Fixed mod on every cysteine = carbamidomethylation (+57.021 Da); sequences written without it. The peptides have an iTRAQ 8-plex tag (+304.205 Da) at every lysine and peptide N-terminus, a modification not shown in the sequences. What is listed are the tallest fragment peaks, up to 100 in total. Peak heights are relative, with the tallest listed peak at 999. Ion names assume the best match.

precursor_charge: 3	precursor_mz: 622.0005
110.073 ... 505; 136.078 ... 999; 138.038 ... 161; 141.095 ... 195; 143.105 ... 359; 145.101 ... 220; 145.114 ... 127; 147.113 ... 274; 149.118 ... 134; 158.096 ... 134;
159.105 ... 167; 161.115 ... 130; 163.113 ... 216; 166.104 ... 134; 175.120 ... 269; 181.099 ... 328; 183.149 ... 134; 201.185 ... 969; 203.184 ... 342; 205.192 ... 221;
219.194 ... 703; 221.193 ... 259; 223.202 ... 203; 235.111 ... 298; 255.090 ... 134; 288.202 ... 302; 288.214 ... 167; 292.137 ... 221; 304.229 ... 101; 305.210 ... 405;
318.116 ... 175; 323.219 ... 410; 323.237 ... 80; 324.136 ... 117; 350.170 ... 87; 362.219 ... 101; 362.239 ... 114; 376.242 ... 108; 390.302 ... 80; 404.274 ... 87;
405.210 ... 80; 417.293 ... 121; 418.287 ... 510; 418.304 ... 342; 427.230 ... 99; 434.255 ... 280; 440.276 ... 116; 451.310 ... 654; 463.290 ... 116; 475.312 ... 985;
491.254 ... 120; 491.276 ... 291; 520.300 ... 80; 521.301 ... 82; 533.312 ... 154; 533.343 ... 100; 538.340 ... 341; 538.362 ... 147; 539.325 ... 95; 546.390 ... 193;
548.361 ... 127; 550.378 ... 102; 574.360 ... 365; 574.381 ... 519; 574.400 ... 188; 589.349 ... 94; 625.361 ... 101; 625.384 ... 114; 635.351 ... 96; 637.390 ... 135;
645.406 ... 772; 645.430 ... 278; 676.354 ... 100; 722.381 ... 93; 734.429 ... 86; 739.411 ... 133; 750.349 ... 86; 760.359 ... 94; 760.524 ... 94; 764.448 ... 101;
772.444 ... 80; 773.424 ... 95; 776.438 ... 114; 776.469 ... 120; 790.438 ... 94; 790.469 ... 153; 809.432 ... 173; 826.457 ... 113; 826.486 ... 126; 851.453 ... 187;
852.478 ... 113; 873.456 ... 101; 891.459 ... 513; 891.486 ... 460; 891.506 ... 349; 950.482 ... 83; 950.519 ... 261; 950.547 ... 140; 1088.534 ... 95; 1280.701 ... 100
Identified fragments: 475.31 = b2; 451.31 = y1; 574.38 = b3; 891.49 = b6; 305.21 = cleaved tag; 418.30 = b1; 538.34 = y2; 645.43 = b4; 546.39 = a3; 809.43 = y5-NH3; 739.41 = y4; 776.47 = b5; 625.38 = y3; 826.46 = y5; 1088.53 = y7; 722.38 = y4-NH3; 390.30 = a1; 405.21 = y5-NH3²⁺
First choice: IGVAMDFSNSSK
Confidence: near certain
Alternatives: nothing close
Modified residues: only the fixed ones
Precursor mass error: -12.1 ppm
Protein's organism: Arachis hypogaea
Measured neutral mass: 1862.980 Da
Stretches of unproven order: none

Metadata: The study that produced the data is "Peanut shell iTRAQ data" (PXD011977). The sample was obtained from Arachis hypogaea. Conditions of this sample: run type: fraction series; material: shell; extract: high-pH reversed-phase peptide fraction; itraq channels: mixed treatment conditions. Protease used: trypsin. Instrument for these spectra: TripleTOF 5600.